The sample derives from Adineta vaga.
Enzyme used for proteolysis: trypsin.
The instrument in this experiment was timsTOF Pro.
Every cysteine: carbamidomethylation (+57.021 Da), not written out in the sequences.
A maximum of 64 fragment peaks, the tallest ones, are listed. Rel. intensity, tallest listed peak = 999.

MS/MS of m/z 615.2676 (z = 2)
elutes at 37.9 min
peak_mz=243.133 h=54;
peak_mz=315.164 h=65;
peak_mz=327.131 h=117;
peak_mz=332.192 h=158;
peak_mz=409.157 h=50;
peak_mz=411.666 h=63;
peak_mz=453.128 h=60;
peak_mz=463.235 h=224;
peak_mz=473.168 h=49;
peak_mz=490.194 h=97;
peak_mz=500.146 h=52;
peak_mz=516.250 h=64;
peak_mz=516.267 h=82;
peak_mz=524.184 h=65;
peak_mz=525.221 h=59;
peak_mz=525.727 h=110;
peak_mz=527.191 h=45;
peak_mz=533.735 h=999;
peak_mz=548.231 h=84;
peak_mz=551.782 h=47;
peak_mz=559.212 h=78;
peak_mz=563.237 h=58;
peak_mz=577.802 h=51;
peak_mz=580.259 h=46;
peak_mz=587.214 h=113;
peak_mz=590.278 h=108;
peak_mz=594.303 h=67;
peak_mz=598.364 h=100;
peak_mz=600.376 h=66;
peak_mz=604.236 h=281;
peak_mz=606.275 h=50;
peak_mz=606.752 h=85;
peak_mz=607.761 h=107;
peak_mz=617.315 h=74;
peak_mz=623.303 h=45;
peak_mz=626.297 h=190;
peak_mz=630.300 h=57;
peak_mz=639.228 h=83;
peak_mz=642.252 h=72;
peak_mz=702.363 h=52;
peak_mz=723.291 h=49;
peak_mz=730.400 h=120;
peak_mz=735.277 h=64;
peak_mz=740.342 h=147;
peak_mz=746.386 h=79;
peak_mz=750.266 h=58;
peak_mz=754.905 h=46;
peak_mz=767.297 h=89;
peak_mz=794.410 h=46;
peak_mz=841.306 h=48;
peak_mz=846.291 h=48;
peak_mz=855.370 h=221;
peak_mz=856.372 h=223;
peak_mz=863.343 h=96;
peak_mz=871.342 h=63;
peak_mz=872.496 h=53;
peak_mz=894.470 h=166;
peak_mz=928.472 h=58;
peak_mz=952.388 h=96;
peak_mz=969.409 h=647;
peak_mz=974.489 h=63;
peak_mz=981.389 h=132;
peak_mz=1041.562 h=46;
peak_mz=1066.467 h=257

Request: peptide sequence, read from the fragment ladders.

With m/z 615.2676 and charge 2+, the precursor has a neutral mass of 1228.521 Da.

y fragments, read from the C-terminus, starting with one water and one proton (19.018):
y 332.192: +313.174 = an open gap
y 463.235: +131.043 = M
y 626.297: +163.062 = Y
y 740.342: +114.045 = N
y 855.370: +115.028 = D
y 969.409: +114.039 = N
y 1066.467: +97.058 = P
Final y -> MH+: 163.06 = Y

b ions in order from the N-terminus, measured from a proton (1.007):
b 490.194: +489.187 = an open gap
b 604.236: +114.042 = N
b 767.297: +163.061 = Y

Together the steps give YPNDNYM[313.174 Da], with each open stretch written as its mass.

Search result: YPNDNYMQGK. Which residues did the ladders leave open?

- QGK: calculated 313.175, observed 313.174
Total: 1228.518 Da calculated, 1228.521 Da from the precursor.

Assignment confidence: 99%
Marked peaks:
ion	m/z
y3-NH3	315.164
internal PND	327.131
y3	332.192
internal NYM	409.157
y4	463.235
b4-NH3	473.168
b4	490.194
internal DNYM	524.184
y9-NH3²⁺	525.221
y9²⁺	533.735
b5-NH3	587.214
b5	604.236
parent-NH3²⁺	606.752
y5	626.297
internal PNDNYM	735.277
y6	740.342
b6-NH3	750.266
b6	767.297
y7	855.370
y7 13C	856.372
y8-NH3	952.388
y8	969.409
y9	1066.467